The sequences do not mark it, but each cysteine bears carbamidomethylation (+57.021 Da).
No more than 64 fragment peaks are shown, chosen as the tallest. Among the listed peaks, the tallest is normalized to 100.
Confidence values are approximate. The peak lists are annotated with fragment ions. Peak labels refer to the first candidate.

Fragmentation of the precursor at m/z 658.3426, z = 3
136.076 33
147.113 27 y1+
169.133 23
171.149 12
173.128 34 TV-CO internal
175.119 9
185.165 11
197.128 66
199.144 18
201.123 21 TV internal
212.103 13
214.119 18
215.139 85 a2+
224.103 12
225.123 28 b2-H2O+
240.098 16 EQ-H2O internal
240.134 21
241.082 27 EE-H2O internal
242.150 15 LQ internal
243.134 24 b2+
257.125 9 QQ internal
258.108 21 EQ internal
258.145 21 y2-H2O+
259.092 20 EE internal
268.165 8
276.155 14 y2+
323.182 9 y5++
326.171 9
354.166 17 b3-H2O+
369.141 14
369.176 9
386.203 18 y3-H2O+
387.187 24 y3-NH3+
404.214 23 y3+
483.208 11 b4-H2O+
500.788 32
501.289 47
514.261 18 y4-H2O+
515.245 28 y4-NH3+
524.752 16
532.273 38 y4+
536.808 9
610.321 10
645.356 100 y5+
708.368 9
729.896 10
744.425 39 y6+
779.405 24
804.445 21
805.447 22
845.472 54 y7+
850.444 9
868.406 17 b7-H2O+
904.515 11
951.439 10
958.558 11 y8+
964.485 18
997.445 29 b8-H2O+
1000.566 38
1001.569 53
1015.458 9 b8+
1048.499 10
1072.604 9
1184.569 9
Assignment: ELEEQKEELTVLQQEK (99%)
Modifications: none
Chemical formula: C84H141N21O33
Theoretical neutral mass: 1972.0001 Da
Precursor mass error: +3.0 ppm
Share of listed intensity explained: 56%
Bonds covered: 9 of 15
From protein: Cell Wall Hydrolase (sleB_1, C7G584)
Protein's organism: Roseburia intestinalis
Measured neutral mass: 1972.006 Da
Order not fixed by the main ion series: E1-L2, E3-E8

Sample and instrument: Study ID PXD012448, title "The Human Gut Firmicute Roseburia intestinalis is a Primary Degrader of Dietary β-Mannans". Species sampled: Roseburia intestinalis L1-82. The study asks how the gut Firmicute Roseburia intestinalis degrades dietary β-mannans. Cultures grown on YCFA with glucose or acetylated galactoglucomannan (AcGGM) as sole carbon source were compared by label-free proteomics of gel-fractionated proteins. The sample: strain: L1-82; genome: PRJNA30005; medium: YCFA with 0.5% acetylated galactoglucomannan; time: mid-exponential phase. The protease here was trypsin. Fragment spectra were generated by HCD and measured on Q Exactive.